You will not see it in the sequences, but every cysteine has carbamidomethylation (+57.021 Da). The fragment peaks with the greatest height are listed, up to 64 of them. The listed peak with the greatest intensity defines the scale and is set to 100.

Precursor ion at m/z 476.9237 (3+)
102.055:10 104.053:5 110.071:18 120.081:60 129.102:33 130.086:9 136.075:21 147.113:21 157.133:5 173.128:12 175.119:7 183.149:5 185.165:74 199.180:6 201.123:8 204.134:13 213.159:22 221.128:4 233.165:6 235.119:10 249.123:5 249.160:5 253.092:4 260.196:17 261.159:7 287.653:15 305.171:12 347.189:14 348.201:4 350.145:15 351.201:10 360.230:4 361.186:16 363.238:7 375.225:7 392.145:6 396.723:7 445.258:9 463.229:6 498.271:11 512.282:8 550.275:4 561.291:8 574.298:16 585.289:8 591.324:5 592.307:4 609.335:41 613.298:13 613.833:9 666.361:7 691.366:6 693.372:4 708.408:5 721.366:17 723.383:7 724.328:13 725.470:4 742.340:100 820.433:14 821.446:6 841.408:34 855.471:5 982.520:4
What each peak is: y(1)+ +K at 147.113, y(2)+ +L at 260.196, y(3)+ +D at 375.225, y(4)+ +H at 512.282, y(5)+ +P at 609.335, y(5)++ at 305.171, y(6)+ +V at 708.408, y(7)+ +F at 855.471, y(9)++ +HE at 561.291, y(11)++ +PL at 666.361, b(4)+ at 445.258, b(5)+ +E at 574.298, b(5)++ at 287.653, b(6)+ +F at 721.366, b(6)++ at 361.186, b(7)+ +V at 820.433, b(10)++ +PHD at 585.289, y(1)-H2O+ at 129.102, y(1)-NH3+ at 130.086, y(5)-H2O+ at 591.324, y(5)-NH3+ at 592.307, a(6)+ at 693.372, internal-PLH at 348.201, internal-PHD at 350.145, internal-PHDL at 463.229, internal-PLHEFV at 723.383, immonium E at 102.055, immonium H at 110.071, immonium F at 120.081
Match: PPLHEFVPHDLK 99%
Modifications: none
Elemental formula: C68H101N17O17
Monoisotopic mass: 1427.7561 Da
Share of listed intensity explained: 46%
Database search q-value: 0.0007
Termini: one end was not made by the enzyme
Order not shown by the fragments: P2-L3

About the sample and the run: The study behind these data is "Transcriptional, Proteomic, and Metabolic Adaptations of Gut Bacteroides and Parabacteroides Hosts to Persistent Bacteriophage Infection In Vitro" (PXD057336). Protein digestion was performed with trypsin. Mass spectrometer: Orbitrap Exploris 480. Fragmentation method: HCD.